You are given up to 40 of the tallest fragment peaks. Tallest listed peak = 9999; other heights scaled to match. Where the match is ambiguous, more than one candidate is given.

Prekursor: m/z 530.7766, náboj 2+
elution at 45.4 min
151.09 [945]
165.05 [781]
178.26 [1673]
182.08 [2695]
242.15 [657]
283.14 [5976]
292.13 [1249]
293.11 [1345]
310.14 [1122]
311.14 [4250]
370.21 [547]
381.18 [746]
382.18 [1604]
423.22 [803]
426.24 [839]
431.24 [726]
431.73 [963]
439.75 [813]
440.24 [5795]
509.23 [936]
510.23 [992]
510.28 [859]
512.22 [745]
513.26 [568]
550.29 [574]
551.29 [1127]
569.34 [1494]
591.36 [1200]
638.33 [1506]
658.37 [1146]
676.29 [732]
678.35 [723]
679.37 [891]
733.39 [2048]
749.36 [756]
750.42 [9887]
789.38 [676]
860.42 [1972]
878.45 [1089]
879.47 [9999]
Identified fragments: 182.08 = y1 +Y | 310.14 = y2 +Q | 423.22 = y3 +L | 551.29 = y5 +GA | 750.42 = y7 +AK | 311.14 = b2 +FY | 382.18 = b3 +A | 510.28 = b4 +K | 638.33 = b6 +GA | 879.47 = b8 +LQ | 440.24 = b8²⁺ | 292.13 = y2-H2O | 293.11 = y2-NH3 | 431.24 = b8-H2O²⁺ | 431.73 = b8-NH3²⁺ | 283.14 = a2 | 242.15 = int(LQ) | 370.21 = int(GALQ)
Call: FYAKGALQY
Confidence in the match: 99%
Next best: none in contention
Modified residues: none; Precursor error: -0.3 ppm; Cleavages seen: 6 of 8; Order not fixed by the main ion series: F1-Y2, G5-A6

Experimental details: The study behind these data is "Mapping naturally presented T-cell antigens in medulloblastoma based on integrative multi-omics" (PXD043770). This one is from Homo sapiens. Experimental condition: material: brain tumor tissue; clinical group: medulloblastoma; extract: HLA class I immunoprecipitation (W6/32). Note that the peptides were measured with no protease digestion. MS2 spectra: CID, acquired on Orbitrap Fusion Lumos.